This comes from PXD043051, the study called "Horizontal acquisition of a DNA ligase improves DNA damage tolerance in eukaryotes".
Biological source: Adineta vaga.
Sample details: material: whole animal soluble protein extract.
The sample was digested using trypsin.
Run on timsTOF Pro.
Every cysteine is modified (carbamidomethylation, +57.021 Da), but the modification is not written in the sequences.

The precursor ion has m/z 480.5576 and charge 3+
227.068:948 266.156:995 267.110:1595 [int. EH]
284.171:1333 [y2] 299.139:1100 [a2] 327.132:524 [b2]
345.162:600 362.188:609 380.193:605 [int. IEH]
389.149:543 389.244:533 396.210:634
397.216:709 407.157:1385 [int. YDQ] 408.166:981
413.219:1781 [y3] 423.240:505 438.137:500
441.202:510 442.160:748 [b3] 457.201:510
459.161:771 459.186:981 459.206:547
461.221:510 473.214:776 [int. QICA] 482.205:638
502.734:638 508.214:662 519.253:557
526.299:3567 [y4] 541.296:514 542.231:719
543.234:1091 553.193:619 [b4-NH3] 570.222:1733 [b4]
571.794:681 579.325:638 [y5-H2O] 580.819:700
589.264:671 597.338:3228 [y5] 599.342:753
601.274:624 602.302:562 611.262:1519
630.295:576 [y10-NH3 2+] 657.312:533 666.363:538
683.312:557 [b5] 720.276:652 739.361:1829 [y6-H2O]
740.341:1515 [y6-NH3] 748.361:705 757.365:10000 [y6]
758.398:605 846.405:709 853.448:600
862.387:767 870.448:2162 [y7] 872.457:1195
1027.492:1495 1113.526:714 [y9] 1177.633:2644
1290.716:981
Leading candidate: YYDQICAIEHK
Chance of being right: 65%
Other candidates: YYDQLCAIEHK (prob. 35%)